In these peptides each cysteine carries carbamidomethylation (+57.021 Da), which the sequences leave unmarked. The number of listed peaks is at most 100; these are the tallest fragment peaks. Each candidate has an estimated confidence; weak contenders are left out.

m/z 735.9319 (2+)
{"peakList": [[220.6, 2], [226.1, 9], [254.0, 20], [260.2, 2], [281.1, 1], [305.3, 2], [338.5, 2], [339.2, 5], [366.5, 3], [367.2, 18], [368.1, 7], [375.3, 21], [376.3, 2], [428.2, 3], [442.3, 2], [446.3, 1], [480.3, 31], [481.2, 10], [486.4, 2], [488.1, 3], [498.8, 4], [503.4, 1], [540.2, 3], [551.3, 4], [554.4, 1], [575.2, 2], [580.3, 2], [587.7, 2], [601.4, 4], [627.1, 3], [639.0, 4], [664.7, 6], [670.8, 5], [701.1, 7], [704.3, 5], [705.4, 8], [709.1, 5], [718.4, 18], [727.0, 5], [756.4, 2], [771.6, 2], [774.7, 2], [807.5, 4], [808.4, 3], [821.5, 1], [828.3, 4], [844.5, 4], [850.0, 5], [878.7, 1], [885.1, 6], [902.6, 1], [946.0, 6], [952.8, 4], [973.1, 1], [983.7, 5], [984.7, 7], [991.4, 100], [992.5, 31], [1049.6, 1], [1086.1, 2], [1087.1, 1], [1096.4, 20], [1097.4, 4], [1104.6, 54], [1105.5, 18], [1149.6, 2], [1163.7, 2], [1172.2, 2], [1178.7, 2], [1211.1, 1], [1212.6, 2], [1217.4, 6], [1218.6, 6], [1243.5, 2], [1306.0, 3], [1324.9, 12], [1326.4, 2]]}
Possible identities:
1. [Delta:H(2)C(2)]-NLLIFENLIDLK: strong, 90%
Modifications: an acetaldehyde adduct on the N-terminus
Share of listed intensity explained: 67%
Backbone bonds with an ion: 10 of 11
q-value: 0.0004
Protein match: DNA-dependent protein kinase catalytic subunit (PRKDC, P78527)
Peaks accounted for:
m/z 260.2: y2
m/z 375.3: y3
m/z 488.1: y4
m/z 601.4: y5
m/z 844.5: y7
m/z 991.4: y8
m/z 1104.6: y9
m/z 254.0: b2
m/z 367.2: b3
m/z 480.3: b4
m/z 756.4: b6
m/z 983.7: b8
m/z 1096.4: b9
m/z 1324.9: b11
m/z 226.1: a2
m/z 339.2: a3
m/z 727.0: parent-18(2+)
m/z 376.3: y3 M+1
m/z 481.2: b4 M+1
m/z 992.5: y8 M+1
m/z 1097.4: b9 M+1
m/z 1105.5: y9 M+1

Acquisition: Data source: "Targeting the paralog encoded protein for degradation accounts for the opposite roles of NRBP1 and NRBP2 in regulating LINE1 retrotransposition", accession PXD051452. This sample is of Homo sapiens origin. Sample conditions: strain: MCF-7; material: cells; extract: immunoprecipitate, in-gel trypsin digest. Digestion of the proteins employed trypsin. Fragment masses are of low resolution, good to about 0.5 m/z.